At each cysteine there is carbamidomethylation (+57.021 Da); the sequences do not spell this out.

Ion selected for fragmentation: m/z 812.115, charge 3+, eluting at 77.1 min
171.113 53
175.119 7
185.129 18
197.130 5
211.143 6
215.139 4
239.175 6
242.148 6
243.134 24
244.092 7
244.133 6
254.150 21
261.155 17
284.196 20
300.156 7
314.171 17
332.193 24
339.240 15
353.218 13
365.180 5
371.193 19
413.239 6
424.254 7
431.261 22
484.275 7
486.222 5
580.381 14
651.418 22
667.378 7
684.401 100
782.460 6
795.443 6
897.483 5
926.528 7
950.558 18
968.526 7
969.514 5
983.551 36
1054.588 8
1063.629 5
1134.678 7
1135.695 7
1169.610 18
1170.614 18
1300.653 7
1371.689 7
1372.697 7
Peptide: VAIEAPLKQIAMN(deam)AGLEPGVVANK 99%
PTMs: deamidation on N13
Calculated monoisotopic mass: 2433.3301 Da
Annotation:
y2 261.155
y3 332.193
y4 431.261
y7 684.401
y9 926.528
y10 983.551
y11 1054.588
y12 1169.610
y13 1300.653
y14 1371.689
b2 171.113
b3 284.196
b4 413.239
b5 484.275
b9 950.558
b11 1134.678
y7-NH3 667.378
internal AI 185.129
internal PL 211.143
internal IE-CO 215.139
internal QI 242.148
internal IE 243.134
internal N(deam)AG 244.092
internal PGV 254.150
internal GLE 300.156
internal AIE 314.171
internal PLK 339.240
internal PGVV 353.218
internal AGLE 371.193
internal PGVVA 424.254
internal PLKQI 580.381
internal PLKQIA 651.418
y12 13C 1170.614
y14 13C 1372.697

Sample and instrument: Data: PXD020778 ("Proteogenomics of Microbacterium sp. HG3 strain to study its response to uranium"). Taxon: Microbacterium sp. The sample: strain: HG3. The proteins underwent trypsin digestion. Mass spectrometer used: Q Exactive HF.